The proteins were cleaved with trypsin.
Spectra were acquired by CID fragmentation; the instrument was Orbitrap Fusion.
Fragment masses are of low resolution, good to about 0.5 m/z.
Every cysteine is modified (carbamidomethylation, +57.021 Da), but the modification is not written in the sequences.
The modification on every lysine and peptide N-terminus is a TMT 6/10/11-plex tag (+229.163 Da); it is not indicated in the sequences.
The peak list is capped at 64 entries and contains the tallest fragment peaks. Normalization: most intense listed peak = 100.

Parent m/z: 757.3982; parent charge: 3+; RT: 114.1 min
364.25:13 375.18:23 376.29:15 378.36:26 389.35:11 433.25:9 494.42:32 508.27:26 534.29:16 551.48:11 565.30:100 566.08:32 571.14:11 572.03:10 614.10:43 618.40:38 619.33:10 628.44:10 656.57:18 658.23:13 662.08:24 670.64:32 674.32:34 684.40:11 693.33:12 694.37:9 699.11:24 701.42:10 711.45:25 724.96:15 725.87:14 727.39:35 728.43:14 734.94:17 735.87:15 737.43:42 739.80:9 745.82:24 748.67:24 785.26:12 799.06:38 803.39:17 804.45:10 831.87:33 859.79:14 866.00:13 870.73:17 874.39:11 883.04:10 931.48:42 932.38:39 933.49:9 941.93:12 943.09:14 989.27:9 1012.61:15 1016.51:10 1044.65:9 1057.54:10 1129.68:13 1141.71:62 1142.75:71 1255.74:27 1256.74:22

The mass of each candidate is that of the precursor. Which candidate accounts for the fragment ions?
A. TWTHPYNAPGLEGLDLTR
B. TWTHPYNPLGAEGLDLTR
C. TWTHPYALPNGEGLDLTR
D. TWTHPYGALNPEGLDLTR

(B)
b and y ions matched in the spectrum: 14 for A, 20 for B, 10 for C and 12 for D.

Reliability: almost certain
Assignments: 389.35 = y3; 674.32 = y6; 803.39 = y7; 874.39 = y8; 931.48 = y9; 1044.65 = y10; 1141.71 = y11; 1255.74 = y12; 628.44 = y12 2+; 618.40 = b3; 378.36 = b4 2+; 508.27 = b6 2+; 1129.68 = b7; 565.30 = b7 2+; 614.10 = b8 2+; 670.64 = b9 2+; 699.11 = b10 2+; 799.06 = b12 2+; 737.43 = b4-H2O; 619.33 = b3 isotope; 804.45 = y7 isotope; 1256.74 = y12 isotope